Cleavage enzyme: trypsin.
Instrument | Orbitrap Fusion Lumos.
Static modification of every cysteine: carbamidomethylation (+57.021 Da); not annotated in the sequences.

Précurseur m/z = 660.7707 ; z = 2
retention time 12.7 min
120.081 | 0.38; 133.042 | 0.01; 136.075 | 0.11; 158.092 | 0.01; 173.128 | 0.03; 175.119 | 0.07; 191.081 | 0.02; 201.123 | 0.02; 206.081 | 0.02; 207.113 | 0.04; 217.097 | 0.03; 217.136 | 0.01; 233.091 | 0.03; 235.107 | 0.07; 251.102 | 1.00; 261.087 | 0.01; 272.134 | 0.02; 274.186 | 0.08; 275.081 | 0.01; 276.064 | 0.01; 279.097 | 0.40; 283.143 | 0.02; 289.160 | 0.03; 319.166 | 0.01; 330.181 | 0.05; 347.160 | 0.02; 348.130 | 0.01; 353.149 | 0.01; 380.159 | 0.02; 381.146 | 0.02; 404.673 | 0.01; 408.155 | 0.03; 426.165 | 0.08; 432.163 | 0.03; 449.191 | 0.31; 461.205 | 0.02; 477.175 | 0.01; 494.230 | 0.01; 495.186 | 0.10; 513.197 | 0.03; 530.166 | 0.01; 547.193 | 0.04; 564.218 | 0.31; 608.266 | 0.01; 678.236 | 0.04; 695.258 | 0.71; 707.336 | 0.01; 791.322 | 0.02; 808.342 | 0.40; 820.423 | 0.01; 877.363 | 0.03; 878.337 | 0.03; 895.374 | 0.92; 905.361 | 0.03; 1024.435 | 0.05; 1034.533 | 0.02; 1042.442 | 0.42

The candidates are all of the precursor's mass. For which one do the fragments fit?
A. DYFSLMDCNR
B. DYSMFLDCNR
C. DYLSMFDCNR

Option: A; peptide: DYFSLMDCNR.

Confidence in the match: near certain, 99%
Peaks accounted for:
* 120.08 = F immonium
* 133.04 = C(cam) immonium
* 136.08 = Y immonium
* 158.09 = y1-NH3
* 173.13 = internal SL-CO
* 175.12 = y1
* 201.12 = internal SL
* 207.11 = internal FS-CO
* 217.10 = internal FS-H2O
* 235.11 = internal FS
* 251.10 = a2
* 261.09 = b2-H2O
* 272.13 = y2-NH3
* 275.08 = internal CN
* 276.06 = internal DC
* 279.10 = b2
* 289.16 = y2
* 348.13 = y5++
* 404.67 = y6++
* 408.16 = b3-H2O
* 426.17 = b3
* 432.16 = y3-NH3
* 449.19 = y3
* 495.19 = b4-H2O
* 513.20 = b4
* 547.19 = y4-NH3
* 564.22 = y4
* 608.27 = b5-H2O
* 678.24 = y5-NH3
* 695.26 = y5
* 791.32 = y6-NH3
* 808.34 = y6
* 877.36 = y7-H2O
* 895.37 = y7
* 1024.44 = y8-H2O
* 1042.44 = y8